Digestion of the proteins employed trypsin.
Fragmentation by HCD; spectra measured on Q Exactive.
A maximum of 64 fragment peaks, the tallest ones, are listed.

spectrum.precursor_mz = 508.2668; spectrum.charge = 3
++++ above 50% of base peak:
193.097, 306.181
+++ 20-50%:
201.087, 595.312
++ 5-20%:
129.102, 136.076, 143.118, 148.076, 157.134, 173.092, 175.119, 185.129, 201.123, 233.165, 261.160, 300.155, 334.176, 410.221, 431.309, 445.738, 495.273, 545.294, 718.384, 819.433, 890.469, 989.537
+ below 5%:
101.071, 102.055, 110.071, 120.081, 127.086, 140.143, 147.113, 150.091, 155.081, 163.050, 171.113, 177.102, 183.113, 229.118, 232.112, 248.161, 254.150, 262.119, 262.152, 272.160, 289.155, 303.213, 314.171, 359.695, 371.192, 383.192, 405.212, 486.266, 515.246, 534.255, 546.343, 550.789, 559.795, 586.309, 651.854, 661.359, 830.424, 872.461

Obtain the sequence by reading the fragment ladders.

With m/z 508.2668 and charge 3+, the precursor has a neutral mass of 1521.779 Da.

Start at 19.018 (water plus a proton) and follow the y series from the C-terminus:
y1 175.119: +156.101 = R
y2 303.213: +128.094 = K
y3 431.309: +128.096 = K
y5 661.359: +230.050 = a gap consistent with D + D
y6 718.384: +57.025 = G
y7 819.433: +101.049 = T
y8 890.469: +71.036 = A
y9 989.537: +99.068 = V
Difference between MH+ and the last y ion: 533.25 = a gap that this step does not resolve

b series, N-terminal residue first, counted from a proton (1.007):
b ion 334.176: +333.169 = a gap that this step does not resolve
b ion 405.212: +71.036 = A
b ion 534.255: +129.043 = E

Together the steps give {333.169}AEVATG{230.050}KKR, with each open stretch written as its mass.

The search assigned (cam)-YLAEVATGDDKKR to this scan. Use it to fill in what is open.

333.169 = (cam)-YL (calculated 333.169)
230.050 = DD (calculated 230.054)
The peptide's calculated mass is 1521.779 Da.

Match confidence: high, 90%
Peak annotations:
102.055,imm. E
136.076,imm. Y
143.118,int. VA-CO
155.081,int. AT-H2O
157.134,int. LA-CO
171.113,int. VA
173.092,int. AT
175.119,y1
185.129,int. LA
193.097,a1
201.087,int. AE
201.123,int. EV-CO
229.118,int. EV
254.150,int. VAT-H2O
272.160,int. VAT
300.155,int. AEV
303.213,y2
306.181,a2
314.171,int. LAE
334.176,b2
359.695,y6^2
371.192,int. AEVA
405.212,b3
410.221,y7^2
431.309,y3
445.738,y8^2
486.266,y9-H2O^2
495.273,y9^2
534.255,b4
550.789,y10-H2O^2
559.795,y10^2
586.309,y11-H2O^2
595.312,y11^2
651.854,y12^2
661.359,y5
718.384,y6
819.433,y7
872.461,y8-H2O
890.469,y8
989.537,y9